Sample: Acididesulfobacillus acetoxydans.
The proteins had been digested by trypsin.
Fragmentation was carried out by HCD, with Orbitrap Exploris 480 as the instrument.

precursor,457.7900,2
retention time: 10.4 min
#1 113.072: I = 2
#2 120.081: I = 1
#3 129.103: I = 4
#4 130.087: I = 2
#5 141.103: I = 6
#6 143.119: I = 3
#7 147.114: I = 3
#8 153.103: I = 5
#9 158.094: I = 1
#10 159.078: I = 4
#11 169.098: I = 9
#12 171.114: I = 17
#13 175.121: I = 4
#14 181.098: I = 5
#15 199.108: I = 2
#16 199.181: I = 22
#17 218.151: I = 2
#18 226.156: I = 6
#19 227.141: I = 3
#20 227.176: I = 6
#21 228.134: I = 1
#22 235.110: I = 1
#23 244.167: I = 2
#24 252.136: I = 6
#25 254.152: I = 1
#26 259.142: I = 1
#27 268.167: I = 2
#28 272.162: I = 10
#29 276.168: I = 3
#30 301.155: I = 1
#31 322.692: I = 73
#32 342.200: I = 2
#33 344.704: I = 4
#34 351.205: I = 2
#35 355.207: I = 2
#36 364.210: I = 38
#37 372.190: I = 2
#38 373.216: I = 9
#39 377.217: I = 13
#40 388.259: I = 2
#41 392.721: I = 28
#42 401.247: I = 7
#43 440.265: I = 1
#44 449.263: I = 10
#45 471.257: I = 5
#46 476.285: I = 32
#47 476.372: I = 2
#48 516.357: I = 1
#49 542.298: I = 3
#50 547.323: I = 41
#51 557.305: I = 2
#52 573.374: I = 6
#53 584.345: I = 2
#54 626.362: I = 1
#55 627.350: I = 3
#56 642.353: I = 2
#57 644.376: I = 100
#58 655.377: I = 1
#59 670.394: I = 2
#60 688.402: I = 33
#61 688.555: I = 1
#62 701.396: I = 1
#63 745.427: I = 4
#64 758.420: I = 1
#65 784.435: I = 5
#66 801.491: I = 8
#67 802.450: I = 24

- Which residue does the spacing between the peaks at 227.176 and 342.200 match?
  Peak-to-peak difference 115.024; matches aspartate (D), residue mass 115.027.

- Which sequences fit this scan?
  LLDGKAVAK
Confidence: very strong

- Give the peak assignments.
  129.103 y1-H2O+, 130.087 y1-NH3+, 147.114 y1+, 199.181 a2+, 218.151 y2+, 227.176 b2+, 342.200 b3+, 344.704 y7++, 388.259 y4+, 401.247 y8++, 516.357 y5+, 573.374 y6+, 670.394 y7-H2O+, 688.402 y7+, 801.491 y8+

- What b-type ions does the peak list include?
  b2 and b3.

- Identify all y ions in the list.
  y1, y2, y4, y5, y6, y7 and y8.